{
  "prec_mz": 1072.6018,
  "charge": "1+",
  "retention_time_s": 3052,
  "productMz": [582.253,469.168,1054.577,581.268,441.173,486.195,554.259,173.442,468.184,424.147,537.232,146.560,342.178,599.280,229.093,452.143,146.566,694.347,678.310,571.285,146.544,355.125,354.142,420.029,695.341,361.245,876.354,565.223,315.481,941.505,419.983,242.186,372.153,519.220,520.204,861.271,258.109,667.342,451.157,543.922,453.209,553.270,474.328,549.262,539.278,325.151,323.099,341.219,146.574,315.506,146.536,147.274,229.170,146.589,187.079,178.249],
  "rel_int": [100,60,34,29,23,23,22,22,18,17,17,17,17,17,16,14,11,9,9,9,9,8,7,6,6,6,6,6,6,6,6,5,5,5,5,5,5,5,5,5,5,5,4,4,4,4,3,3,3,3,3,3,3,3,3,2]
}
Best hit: QENNLLKTL - high, 99%
Modifications: none | Formula: C46H81N13O16 | Matched intensity: 52% | Cleavages seen: 6 of 8 | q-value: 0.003 | Protein match: TSC22 domain family protein 1 (TSC22D1, Q15714) | Protein positions: 1022-1030 | Organism: Homo sapiens | Stretches of unproven order: Q1-E2, K7-T8
Peak identities: 229.09 (int(NN)), 242.19 (int(LK)), 258.11 (b2), 341.22 (int(NLL)), 342.18 (int(NNL)), 361.25 (y3), 372.15 (b3), 468.18 (b4-H2O), 469.17 (b4-NH3), 474.33 (y4), 486.20 (b4), 571.29 (a5), 581.27 (b5-H2O), 582.25 (b5-NH3), 599.28 (b5), 694.35 (b6-H2O), 695.34 (b6-NH3), 941.51 (b8)

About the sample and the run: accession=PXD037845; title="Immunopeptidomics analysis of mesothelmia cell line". Material from Homo sapiens was analysed. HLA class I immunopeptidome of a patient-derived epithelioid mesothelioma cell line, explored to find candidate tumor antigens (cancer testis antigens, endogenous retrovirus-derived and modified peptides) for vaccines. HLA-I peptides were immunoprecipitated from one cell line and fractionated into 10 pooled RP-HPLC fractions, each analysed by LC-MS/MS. The spectra come from peptides that were not subjected to protease digestion. Analysis was carried out on Orbitrap Fusion.